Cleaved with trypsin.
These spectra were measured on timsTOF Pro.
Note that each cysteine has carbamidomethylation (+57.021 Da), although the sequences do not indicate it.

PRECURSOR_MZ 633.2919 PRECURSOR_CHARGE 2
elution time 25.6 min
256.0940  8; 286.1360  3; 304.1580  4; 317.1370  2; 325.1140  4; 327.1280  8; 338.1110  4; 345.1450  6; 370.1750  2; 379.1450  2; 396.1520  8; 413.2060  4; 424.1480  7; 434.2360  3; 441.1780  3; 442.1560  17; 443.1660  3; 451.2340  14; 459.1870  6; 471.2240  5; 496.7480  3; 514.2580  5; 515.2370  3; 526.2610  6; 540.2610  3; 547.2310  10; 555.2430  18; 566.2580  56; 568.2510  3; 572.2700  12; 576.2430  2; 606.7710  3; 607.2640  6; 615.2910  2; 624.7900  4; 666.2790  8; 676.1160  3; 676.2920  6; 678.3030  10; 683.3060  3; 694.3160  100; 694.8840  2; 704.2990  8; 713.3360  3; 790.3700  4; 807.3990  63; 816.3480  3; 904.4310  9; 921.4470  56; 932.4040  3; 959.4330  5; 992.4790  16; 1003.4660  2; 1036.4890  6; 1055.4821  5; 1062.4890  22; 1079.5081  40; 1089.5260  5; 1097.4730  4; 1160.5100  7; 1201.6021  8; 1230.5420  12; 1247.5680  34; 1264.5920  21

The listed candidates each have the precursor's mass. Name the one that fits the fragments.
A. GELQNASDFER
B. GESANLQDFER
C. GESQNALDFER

B = GESANLQDFER. Matching b and y ions: 5 for A, 13 for B and 7 for C.

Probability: 0.99
Peak identities: b3-H2O 256.0940, y2 304.1580, b4-H2O 327.1280, b4 345.1450, b5-H2O 441.1780, b5-NH3 442.1560, y3 451.2340, b5 459.1870, int NLQD 471.2240, y8++ 496.7480, y9++ 540.2610, b6-NH3 555.2430, y4 566.2580, b6 572.2700, prec-NH3++ 624.7900, y5-H2O 676.2920, b7-NH3 683.3060, y5 694.3160, y6-NH3 790.3700, y6 807.3990, y7-NH3 904.4310, y7 921.4470, y8 992.4790, y9-NH3 1062.4890, y9 1079.5081